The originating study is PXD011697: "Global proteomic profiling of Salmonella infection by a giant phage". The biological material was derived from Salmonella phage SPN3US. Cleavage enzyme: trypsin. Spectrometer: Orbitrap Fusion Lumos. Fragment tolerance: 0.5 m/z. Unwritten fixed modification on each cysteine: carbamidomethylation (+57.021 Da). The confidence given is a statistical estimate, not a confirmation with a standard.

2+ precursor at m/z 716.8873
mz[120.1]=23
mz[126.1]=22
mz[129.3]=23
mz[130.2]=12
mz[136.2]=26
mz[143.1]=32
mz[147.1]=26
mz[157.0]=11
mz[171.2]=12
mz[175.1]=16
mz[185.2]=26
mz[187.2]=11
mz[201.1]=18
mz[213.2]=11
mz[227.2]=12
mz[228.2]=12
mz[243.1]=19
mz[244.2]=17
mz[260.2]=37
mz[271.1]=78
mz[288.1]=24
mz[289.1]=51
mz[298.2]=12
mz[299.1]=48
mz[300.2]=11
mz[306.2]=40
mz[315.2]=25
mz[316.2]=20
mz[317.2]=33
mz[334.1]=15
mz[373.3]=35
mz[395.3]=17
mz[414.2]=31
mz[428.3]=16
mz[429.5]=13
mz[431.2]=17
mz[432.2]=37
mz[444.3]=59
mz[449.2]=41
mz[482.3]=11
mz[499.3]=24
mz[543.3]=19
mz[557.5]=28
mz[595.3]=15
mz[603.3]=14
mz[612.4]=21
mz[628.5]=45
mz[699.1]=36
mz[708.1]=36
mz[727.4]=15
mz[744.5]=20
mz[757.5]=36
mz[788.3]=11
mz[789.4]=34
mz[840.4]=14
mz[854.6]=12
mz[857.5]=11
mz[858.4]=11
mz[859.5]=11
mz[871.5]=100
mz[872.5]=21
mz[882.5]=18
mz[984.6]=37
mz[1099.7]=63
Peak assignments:
m/z 147.1: y1 +K
m/z 260.2: y2 +L
m/z 373.3: y3 +L
m/z 444.3: y4 +A
m/z 557.5: y5 +I
m/z 628.5: y6 +A
m/z 757.5: y7 +E
m/z 871.5: y8 +N
m/z 984.6: y9 +I
m/z 1099.7: y10 +D
m/z 171.2: b1 +(ac)-Q
m/z 334.1: b2 +Y
m/z 449.2: b3 +D
m/z 243.1: y2-NH3
m/z 854.6: y8-NH3
m/z 317.2: b2-NH3
m/z 431.2: b3-H2O
m/z 432.2: b3-NH3
m/z 788.3: b6-NH3
m/z 859.5: b7-NH3
m/z 143.1: a1
m/z 306.2: a2
m/z 708.1: p-H2O++
m/z 136.2: imm Y
m/z 872.5: y8 M+1
Sequence: (ac)-QYDINEAIALLK
Match confidence: 0.70
Not ruled out: another sequence or form - 0.30
Observed mass: 1431.760 Da